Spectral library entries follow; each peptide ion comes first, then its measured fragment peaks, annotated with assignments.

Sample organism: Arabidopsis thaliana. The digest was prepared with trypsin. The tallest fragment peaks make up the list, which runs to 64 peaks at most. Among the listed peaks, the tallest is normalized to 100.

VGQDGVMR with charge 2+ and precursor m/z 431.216
68.448	2	?
68.452	6	?
70.066	12	?
72.081	98	Imm-V
73.048	2	?
74.061	6	?
75.000	5	?
75.056	2	?
76.022	2	?
84.045	8	Imm-Q-17
84.081	13	?
86.097	17	?
91.058	7	?
97.733	2	?
98.984	100	?
101.071	17	Imm-Q
102.055	6	?
110.072	10	?
116.995	3	?
120.081	3	?
129.102	22	a(2)
130.086	4	?
135.102	2	?
136.076	6	?
147.113	5	?
155.118	5	?
157.097	10	b(2)
158.092	2	y(1)-17
159.077	4	?
167.055	3	?
169.062	2	?
173.129	2	?
174.124	3	?
175.119	14	y(1)
186.088	4	?
208.953	43	?
210.950	21	?
252.108	3	?
266.151	2	?
267.134	4	?
276.167	2	?
285.155	3	b(3)
289.134	2	y(2)-17
306.159	10	y(2)
318.922	4	?
320.918	8	?
338.212	4	?
339.141	3	?
344.166	10	y(6)-18(2+)
344.976	4	?
355.160	2	?
357.679	2	?
359.029	4	?
360.028	2	?
361.026	21	?
366.195	3	?
373.166	2	y(7)-17(2+)
421.709	14	?
422.705	2	precursor-17(2+)
462.248	22	y(4)
577.275	24	y(5)
705.337	5	y(6)
745.328	3	y(7)-17
762.355	16	y(7)
Chance of being right: 99%

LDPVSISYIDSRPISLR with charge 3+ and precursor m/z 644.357
136.075	12	Imm-Y
147.112	2	?
159.091	3	?
159.112	43	VS-28 internal
169.133	37	PV-28 internal
173.128	4	?
175.118	9	y(1)
178.053	4	?
183.112	5	?
183.149	6	PI-28 internal
187.107	10	VS internal
189.086	7	?
197.128	15	PV internal
199.180	2	?
201.123	11	a(2)
210.025	6	?
211.143	4	PI internal
215.138	2	?
217.081	16	?
223.106	2	?
229.117	9	b(2)
266.148	4	PVS-18 internal
283.142	5	?
284.160	8	PVS internal
312.152	2	DPV internal
326.169	3	b(3)
379.232	3	?
381.136	4	?
397.244	2	PVSI internal
399.148	6	?
414.755	32	y(7)(2+)
461.732	2	?
470.187	4	?
486.292	4	?
562.316	3	?
568.320	15	y(15)(3+)
585.373	5	y(5)
610.341	5	y(10)(2+)
653.857	27	y(11)(2+)
654.371	16	?
667.860	5	?
686.998	4	?
710.400	16	y(12)(2+)
722.330	3	?
737.333	2	?
744.907	3	y(13)-18(2+)
753.915	100	y(13)(2+)
801.447	4	?
803.450	21	y(14)(2+)
828.501	3	y(7)
851.975	28	y(15)(2+)
859.407	3	?
875.449	2	b(8)
902.519	2	?
909.486	3	y(16)(2+)
922.458	4	?
924.438	3	?
924.933	4	?
1021.487	3	?
1029.487	3	?
1029.990	7	?
1038.499	2	?
1049.596	2	?
1150.613	2	?
Chance of being right: 99%

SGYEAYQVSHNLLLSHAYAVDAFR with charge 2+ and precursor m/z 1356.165
204.085	7	?
210.025	23	?
325.109	10	?
383.154	7	?
393.223	100	y(3)
437.165	12	b(4)
490.187	8	b(5)-18
508.183	22	?
508.248	22	y(4)
566.365	14	?
607.323	12	y(5)
653.249	8	b(6)-18
671.261	18	b(6)
678.356	23	y(6)
781.305	7	b(7)-18
799.322	21	b(7)
841.417	31	y(7)
842.409	8	?
898.391	25	b(8)
907.471	12	y(16)(2+)
912.455	40	y(8)
956.996	9	y(17)(2+)
957.483	7	?
985.414	7	b(9)
1021.018	10	y(18)(2+)
1049.515	39	y(9)
1094.484	7	a(10)
1102.565	15	y(19)(2+)
1103.044	10	?
1104.463	14	b(10)-18
1122.481	16	b(10)
1136.548	78	y(10)
1138.094	12	y(20)(2+)
1138.577	13	?
1202.585	9	y(21)(2+)
1236.524	28	b(11)
1249.632	49	y(11)
1321.599	7	?
1347.167	24	precursor-18(2+)
1347.652	63	precursor-17(2+)
1349.612	21	b(12)
1362.719	40	y(12)
1462.701	30	b(13)
1475.796	32	y(13)
1476.781	17	?
1571.864	12	?
1572.846	12	?
1575.781	32	b(14)
1589.838	49	y(14)
1644.764	7	?
1662.778	10	?
1726.900	43	y(15)
1796.870	7	?
1799.836	11	b(16)
1813.927	97	y(16)
1870.901	14	b(17)
1871.874	7	?
1912.992	29	y(17)
2033.931	10	b(18)
2041.060	18	y(18)
2042.021	7	?
2104.958	9	?
2204.078	15	b(20)
2319.113	30	b(21)
Chance of being right: 99%